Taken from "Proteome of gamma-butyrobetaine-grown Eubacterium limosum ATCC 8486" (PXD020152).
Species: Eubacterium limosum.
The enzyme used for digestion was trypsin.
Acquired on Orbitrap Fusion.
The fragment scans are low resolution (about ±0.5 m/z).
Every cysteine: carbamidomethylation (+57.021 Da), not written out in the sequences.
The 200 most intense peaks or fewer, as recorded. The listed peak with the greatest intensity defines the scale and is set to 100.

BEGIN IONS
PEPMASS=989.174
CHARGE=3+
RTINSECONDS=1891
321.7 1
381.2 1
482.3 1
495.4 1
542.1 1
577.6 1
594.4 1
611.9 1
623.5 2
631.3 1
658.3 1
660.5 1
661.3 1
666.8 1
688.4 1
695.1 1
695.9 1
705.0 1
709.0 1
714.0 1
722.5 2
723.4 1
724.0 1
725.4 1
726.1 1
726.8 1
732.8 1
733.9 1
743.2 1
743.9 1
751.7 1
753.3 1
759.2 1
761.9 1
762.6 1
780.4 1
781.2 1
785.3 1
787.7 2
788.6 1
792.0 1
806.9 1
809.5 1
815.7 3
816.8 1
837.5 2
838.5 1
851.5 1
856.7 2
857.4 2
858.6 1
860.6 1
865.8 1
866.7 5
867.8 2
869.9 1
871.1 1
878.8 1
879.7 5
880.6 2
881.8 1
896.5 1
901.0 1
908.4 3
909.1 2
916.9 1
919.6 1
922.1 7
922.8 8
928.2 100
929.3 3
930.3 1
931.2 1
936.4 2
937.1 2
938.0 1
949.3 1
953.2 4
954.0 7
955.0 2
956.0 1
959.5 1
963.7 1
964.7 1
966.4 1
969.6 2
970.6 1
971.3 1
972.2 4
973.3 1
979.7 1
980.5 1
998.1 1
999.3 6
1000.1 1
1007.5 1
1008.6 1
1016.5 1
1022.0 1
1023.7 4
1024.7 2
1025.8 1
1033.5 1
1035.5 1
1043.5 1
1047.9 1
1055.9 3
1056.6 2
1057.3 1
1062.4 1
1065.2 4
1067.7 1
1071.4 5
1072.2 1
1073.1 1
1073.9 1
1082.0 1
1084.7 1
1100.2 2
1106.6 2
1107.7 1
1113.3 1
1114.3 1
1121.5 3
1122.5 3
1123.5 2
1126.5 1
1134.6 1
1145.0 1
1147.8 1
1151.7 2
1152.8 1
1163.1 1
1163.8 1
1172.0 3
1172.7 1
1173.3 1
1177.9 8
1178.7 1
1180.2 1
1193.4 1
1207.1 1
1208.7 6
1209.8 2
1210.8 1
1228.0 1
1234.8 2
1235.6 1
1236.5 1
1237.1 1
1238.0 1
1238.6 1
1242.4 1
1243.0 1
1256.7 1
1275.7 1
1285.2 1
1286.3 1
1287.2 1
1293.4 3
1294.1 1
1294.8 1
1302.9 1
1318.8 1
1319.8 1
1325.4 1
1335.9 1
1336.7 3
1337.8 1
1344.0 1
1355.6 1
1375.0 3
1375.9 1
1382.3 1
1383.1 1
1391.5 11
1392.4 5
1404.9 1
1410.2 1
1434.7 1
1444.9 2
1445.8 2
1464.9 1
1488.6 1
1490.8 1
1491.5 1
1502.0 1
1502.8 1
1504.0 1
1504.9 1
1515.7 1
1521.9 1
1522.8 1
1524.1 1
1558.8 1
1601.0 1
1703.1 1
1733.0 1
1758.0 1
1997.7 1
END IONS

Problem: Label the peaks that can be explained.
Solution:
- y26³⁺, 928.2
- y26²⁺, 1391.5
- y22²⁺, 1177.9
- y11, 1208.7
- y19²⁺, 999.3
- y17²⁺, 866.7
- b17²⁺, 879.7
- y9, 1023.7
- b19²⁺, 972.2
- b21²⁺, 1065.2
- y12, 1336.7
- b26²⁺, 1375.0
- b18²⁺, 908.4
- y21²⁺, 1121.5
- y20²⁺, 1055.9
- b25²⁺, 1293.4
- b23²⁺, 1172.0
- b16²⁺, 815.7
- b11, 1234.8
- y11 iso1, 1209.8
- y5, 623.5
- y9 iso1, 1024.7
- b11 iso1, 1235.6
- y12 iso1, 1337.8

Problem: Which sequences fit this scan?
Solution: ALPNSEIMIHQPLGGAQGQSVDVEIYAK
Probability: 0.99
Next best: none close

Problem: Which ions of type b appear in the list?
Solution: b11, b16, b17, b18, b19, b21, b23, b25 and b26.

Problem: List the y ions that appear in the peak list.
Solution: y5, y9, y11, y12, y17, y19, y20, y21, y22 and y26.

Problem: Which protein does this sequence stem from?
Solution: ATP-dependent Clp protease proteolytic subunit (clpP, A0AAC9QTI1), residues 116 to 143.